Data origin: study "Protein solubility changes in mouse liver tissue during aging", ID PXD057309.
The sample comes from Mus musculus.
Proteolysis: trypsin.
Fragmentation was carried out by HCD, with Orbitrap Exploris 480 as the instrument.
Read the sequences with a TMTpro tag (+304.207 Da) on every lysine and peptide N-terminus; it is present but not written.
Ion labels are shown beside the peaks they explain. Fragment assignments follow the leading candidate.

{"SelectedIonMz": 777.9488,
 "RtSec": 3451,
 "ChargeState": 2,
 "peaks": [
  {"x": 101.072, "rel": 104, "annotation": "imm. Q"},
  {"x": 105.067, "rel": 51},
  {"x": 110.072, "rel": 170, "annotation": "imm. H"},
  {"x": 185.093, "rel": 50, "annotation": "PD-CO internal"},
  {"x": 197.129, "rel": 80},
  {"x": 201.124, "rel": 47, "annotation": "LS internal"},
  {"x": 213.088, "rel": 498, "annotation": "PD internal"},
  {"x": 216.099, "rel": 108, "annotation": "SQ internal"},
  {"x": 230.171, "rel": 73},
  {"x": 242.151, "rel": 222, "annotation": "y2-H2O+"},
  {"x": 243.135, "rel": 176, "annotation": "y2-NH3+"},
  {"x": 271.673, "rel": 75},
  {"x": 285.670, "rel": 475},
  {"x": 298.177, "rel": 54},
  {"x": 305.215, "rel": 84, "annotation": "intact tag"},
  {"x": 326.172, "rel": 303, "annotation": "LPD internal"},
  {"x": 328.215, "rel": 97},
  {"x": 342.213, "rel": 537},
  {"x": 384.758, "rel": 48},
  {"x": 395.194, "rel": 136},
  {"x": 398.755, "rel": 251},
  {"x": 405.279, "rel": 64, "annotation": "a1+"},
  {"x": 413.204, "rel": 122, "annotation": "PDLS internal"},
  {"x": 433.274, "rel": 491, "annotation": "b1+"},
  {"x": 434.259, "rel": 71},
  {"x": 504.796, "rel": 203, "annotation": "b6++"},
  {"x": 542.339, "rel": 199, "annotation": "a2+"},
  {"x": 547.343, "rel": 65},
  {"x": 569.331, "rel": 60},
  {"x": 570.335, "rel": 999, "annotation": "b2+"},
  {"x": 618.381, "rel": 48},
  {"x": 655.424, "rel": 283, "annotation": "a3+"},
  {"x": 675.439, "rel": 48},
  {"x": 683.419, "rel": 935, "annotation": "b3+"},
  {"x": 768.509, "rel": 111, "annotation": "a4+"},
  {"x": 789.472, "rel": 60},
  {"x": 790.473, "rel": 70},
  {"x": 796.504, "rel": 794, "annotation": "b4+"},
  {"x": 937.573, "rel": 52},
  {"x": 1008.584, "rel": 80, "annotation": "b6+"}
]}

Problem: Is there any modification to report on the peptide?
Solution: No, none to report.

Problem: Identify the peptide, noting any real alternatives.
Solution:
1. QHLLPDLSSQL (99%)